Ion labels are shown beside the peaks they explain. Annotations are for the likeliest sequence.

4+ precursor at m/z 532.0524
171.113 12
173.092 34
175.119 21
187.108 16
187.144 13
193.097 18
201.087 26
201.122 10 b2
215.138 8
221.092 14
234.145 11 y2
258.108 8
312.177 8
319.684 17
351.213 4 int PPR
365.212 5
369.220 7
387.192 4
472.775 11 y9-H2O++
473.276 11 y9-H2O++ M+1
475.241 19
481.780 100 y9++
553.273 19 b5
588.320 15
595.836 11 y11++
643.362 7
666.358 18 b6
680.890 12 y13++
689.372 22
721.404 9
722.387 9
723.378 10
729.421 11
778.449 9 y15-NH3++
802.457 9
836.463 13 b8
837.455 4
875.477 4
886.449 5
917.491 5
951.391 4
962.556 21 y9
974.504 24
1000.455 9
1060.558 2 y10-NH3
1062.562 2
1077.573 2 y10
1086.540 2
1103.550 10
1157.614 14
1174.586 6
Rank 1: LSSHQLVAVLDPPRAGLHSK
Match confidence: 0.90
Formula: C94H157N29O27; Monoisotopic mass: 2124.1804 Da; Error: +0.1 ppm; Bond coverage: 9 of 19; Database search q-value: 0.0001; Protein: tRNA (uracil-5-)-methyltransferase homolog A (Trmt2a, Q8BNV1); Taxon: Mus musculus; Observed mass: 2124.180 Da; Order not shown by the fragments: L1-S2, S3-Q5, P12-H18, S19-K20
Likely co-fragmented peptide: AEGYAEGDLTLYHR (3+), giving y1 175.119, b2 201.087, b3 258.108, y2 312.177, y3 475.241, y5 689.372, y6 802.457, y7 917.491, y8 974.504, y9 1103.550, y10 1174.586

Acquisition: The sample under study is from Mus musculus. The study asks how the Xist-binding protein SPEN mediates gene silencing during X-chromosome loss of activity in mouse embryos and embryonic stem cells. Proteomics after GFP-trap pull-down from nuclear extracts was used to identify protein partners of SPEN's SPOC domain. Experimental condition: material: nuclear extract; extract: GFP-trap immunoprecipitate. Cleaved with trypsin. The fragmentation method was HCD, and the measurements were made on Q Exactive HF-X.